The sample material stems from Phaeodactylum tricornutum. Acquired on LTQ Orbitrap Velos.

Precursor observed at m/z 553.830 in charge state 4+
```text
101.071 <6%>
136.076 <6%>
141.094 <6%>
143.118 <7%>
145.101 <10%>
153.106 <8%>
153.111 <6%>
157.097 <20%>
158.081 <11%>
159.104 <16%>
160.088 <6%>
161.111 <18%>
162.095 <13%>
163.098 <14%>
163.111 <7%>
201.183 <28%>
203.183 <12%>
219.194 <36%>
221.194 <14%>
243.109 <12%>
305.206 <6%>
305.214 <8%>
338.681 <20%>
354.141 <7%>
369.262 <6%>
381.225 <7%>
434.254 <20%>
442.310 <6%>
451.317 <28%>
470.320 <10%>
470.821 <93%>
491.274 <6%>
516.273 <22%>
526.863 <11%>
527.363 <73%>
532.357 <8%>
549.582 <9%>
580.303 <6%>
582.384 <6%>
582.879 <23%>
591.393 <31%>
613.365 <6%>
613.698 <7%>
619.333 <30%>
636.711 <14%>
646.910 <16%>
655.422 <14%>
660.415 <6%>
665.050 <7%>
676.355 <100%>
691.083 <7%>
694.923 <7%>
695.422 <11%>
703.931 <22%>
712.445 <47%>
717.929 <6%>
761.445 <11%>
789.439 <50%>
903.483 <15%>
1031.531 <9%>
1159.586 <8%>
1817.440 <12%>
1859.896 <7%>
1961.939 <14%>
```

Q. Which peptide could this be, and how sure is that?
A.
1) (+304.21)-EGQGINQQIGK(+304.21)K(+304.21) (99%)

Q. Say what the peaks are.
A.
* 101.071 = immonium Q
* 243.109 = internal NQ
* 305.214 = intact tag
* 434.254 = b_1
* 442.310 = y_2^2
* 451.317 = y_1
* 470.821 = y_3^2
* 491.274 = b_2
* 527.363 = y_4^2
* 549.582 = prec-NH3^4
* 582.879 = y_5-NH3^2
* 591.393 = y_5^2
* 619.333 = b_3
* 646.910 = y_6-NH3^2
* 655.422 = y_6^2
* 676.355 = b_4
* 703.931 = y_7-NH3^2
* 712.445 = y_7^2
* 761.445 = a_5
* 789.439 = b_5
* 903.483 = b_6
* 1031.531 = b_7
* 1159.586 = b_8

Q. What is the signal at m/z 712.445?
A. Peak at m/z 712.445, assigned y_7^2: the last 7 residues (NQQIGKK), charge 2+.